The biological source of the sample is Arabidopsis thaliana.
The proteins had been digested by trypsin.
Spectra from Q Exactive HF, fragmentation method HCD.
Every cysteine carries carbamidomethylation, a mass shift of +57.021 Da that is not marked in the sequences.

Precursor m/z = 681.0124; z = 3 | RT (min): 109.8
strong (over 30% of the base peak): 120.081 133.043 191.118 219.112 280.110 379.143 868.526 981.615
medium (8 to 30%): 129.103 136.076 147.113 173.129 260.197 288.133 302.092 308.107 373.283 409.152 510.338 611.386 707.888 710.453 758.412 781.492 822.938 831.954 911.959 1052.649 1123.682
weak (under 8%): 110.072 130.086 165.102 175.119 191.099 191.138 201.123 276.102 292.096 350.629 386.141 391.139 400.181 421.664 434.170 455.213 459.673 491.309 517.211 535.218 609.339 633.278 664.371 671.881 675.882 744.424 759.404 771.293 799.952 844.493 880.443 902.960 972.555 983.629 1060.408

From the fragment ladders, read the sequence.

Converting the precursor at m/z 681.0124 (3+) to neutral mass gives 2040.015 Da.

y ions, from the C-terminus, starting at water plus a proton (19.018):
y1 147.113: +128.095 = K
y2 260.197: +113.084 = L/I
y3 373.283: +113.086 = L/I
y4 510.338: +137.055 = H
y5 611.386: +101.048 = T
y6 710.453: +99.067 = V
y7 781.492: +71.039 = A
y8 868.526: +87.034 = S
y9 981.615: +113.089 = L/I
y10 1052.649: +71.034 = A
y11 1123.682: +71.033 = A
Whole peptide (MH+) minus the last y ion: 917.34 = a gap that this step does not resolve

b ions: N-terminus first, starting mass one proton (1.007):
b2 219.112: +218.105 = a gap, perhaps A + F
b3 379.143: +160.031 = C(+57.02)
b ion 1060.408: +681.265 = a gap that this step does not resolve

Between the cleavages of b 379.143 and y 1123.682, by the precursor mass: 539.20 = a gap that this step does not resolve

These steps get as far as <218.105>C<539.20>AALSAVTHLLK, leaving the gaps open. L is written for L/I.

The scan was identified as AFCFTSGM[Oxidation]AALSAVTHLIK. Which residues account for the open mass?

218.105 = AF (calculated 218.106)
539.20 = FTSGM[Oxidation] (calculated 539.205)
The peptide's calculated mass is 2040.017 Da.

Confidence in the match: 99%
Annotated peaks: 147.113 (y(1)) | 260.197 (y(2)) | 373.283 (y(3)) | 510.338 (y(4)) | 611.386 (y(5)) | 710.453 (y(6)) | 781.492 (y(7)) | 868.526 (y(8)) | 981.615 (y(9)) | 491.309 (y(9)(2+)) | 1052.649 (y(10)) | 1123.682 (y(11)) | 664.371 (y(13)(2+)) | 707.888 (y(14)(2+)) | 758.412 (y(15)(2+)) | 831.954 (y(16)(2+)) | 911.959 (y(17)(2+)) | 219.112 (b(2)) | 379.143 (b(3)) | 1060.408 (b(10)) | 129.103 (y(1)-H2O) | 130.086 (y(1)-NH3) | 799.952 (y(16)-CH4SO(2+)) | 822.938 (y(16)-H2O(2+)) | 902.960 (y(17)-H2O(2+)) | 191.118 (a(2)) | 173.129 (internal-LS-CO) | 201.123 (internal-LS) | 276.102 (internal-GM[Oxidation]A) | 280.110 (internal-FC-CO) | 292.096 (internal-SGM[Oxidation]) | 308.107 (internal-FC) | 409.152 (internal-CFT) | 110.072 (immonium H) | 120.081 (immonium F) | 133.043 (immonium C(cam))